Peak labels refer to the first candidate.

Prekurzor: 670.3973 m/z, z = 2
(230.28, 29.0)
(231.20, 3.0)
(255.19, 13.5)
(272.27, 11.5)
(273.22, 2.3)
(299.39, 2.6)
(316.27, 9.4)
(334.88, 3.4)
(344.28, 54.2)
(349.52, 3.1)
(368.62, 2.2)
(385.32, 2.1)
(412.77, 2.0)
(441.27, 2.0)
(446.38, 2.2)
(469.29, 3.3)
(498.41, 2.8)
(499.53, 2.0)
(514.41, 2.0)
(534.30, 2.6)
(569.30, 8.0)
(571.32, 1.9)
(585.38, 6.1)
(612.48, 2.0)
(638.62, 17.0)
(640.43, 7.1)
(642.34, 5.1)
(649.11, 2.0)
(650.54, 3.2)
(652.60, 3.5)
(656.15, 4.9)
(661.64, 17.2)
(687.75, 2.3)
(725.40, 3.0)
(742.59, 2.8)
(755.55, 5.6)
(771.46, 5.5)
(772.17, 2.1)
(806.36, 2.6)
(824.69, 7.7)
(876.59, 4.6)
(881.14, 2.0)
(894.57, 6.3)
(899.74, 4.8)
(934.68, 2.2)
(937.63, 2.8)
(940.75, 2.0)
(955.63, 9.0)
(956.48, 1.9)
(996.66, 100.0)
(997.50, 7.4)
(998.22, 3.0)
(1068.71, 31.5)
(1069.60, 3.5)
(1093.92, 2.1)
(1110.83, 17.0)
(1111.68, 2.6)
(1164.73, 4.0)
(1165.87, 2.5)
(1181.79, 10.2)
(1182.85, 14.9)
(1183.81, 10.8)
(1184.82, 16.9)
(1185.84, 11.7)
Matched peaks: y2 +PR 272.27; y3 +L 385.32; y4 +L 498.41; y5 +S 585.38; y7 +VS 771.46; y8 +Q 899.74; y9 +P 996.66; b1 +(tmt)-N 344.28; b2 +P 441.27; b3 +Q 569.30; b5 +VS 755.55; b7 +SL 955.63; b8 +L 1068.71; y2-NH3 255.19; b4-H2O 650.54; b7-H2O 937.63; a1 316.27; a4 640.43; prec-H2O^2+ 661.64; b7 isotope 956.48; y9 isotope 997.50; b8 isotope 1069.60
What it could be:
1. (tmt)-NPQVSSLLPR (99%)
Modified residues: a TMT 6/10/11-plex tag on the N-terminus; Elemental formula: C56[13C]4H103N16[15N]O17; Monoisotopic mass: 1338.7822 Da; Explained intensity: 57%; Bond coverage: 7 of 9; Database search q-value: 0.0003; Protein: Metalloreductase STEAP4 (Steap4, Q923B6); Location: 51-60; Species: Mus musculus

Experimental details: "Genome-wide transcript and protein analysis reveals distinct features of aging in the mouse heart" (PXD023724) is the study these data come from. Taxonomy: Mus musculus. Cross-sectional aging study of hearts from genetically diverse Diversity Outbred mice at 6, 12 and 18 months of age, combining transcriptome and TMT proteome data to find age-related changes and genetic loci modulating them. Ten mice of mixed age and sex were labelled per TMT 10-plex batch, and each batch was fractionated. Protease: trypsin. The measurements used Orbitrap Fusion as the mass spectrometer and CID for fragmentation. Fragment tolerance: 0.5 m/z.